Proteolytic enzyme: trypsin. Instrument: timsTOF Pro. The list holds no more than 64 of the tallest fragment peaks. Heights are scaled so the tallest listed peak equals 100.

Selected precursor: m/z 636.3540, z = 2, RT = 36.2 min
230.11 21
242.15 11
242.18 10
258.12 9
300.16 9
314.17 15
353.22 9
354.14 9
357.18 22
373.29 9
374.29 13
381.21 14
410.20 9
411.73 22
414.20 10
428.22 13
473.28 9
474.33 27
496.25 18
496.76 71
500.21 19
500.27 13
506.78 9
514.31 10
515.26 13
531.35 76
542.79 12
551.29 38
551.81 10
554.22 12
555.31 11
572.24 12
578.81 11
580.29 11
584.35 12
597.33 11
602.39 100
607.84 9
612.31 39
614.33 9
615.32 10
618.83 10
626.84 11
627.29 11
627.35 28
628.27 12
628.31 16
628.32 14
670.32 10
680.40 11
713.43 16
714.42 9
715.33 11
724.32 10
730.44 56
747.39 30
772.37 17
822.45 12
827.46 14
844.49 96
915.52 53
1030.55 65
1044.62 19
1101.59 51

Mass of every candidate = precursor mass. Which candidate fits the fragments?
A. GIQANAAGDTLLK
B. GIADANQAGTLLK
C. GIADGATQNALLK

B fits best. Count the b and y ions that match: 5 for A, 15 for B and 9 for C.

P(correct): 99%
Marked peaks: 230.11 = internal-AGT | 242.15 = b3 | 300.16 = internal-IAD | 357.18 = b4 | 373.29 = y3 | 410.20 = b5-H2O | 428.22 = b5 | 474.33 = y4 | 506.78 = y10-H2O²⁺ | 531.35 = y5 | 542.79 = y11-NH3²⁺ | 551.29 = y11²⁺ | 602.39 = y6 | 607.84 = y12²⁺ | 627.35 = prec-H2O²⁺ | 670.32 = b7 | 713.43 = y7-NH3 | 724.32 = b8-NH3 | 730.44 = y7 | 827.46 = y8-NH3 | 844.49 = y8 | 915.52 = y9 | 1030.55 = y10 | 1101.59 = y11